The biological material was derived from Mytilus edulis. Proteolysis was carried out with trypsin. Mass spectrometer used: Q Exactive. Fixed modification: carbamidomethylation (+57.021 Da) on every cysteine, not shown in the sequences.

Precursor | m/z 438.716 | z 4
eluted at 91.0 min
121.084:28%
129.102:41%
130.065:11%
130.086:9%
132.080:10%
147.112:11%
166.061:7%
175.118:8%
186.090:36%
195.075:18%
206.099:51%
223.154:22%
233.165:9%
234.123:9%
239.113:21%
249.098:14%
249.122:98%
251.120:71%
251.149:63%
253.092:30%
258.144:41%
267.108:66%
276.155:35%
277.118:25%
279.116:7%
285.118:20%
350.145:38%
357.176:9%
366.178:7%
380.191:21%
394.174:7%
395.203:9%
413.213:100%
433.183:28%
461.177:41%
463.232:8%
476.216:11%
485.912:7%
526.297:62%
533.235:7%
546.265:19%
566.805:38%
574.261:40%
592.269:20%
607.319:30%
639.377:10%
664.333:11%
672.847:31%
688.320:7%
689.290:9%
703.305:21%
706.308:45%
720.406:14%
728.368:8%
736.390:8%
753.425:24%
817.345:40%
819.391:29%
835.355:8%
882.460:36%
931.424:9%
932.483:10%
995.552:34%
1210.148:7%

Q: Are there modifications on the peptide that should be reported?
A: The answer is no.

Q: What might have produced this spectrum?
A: MFEPDHLENILHEK
Chance of being right: 0.99
Also possible: none found

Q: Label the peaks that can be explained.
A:
m/z 147.112: y1
m/z 276.155: y2
m/z 413.213: y3
m/z 526.297: y4
m/z 639.377: y5
m/z 753.425: y6
m/z 882.460: y7
m/z 995.552: y8
m/z 566.805: y9(2+)
m/z 672.847: y11(2+)
m/z 279.116: b2
m/z 129.102: y1-H2O
m/z 130.086: y1-NH3
m/z 258.144: y2-H2O
m/z 395.203: y3-H2O
m/z 736.390: y6-NH3
m/z 664.333: y11-NH3(2+)
m/z 728.368: y12-H2O(2+)
m/z 251.120: a2
m/z 350.145: int(PDH)
m/z 357.176: int(LEN)
m/z 366.178: int(DHL)
m/z 380.191: int(HLE)
m/z 463.232: int(PDHL)
m/z 592.269: int(PDHLE)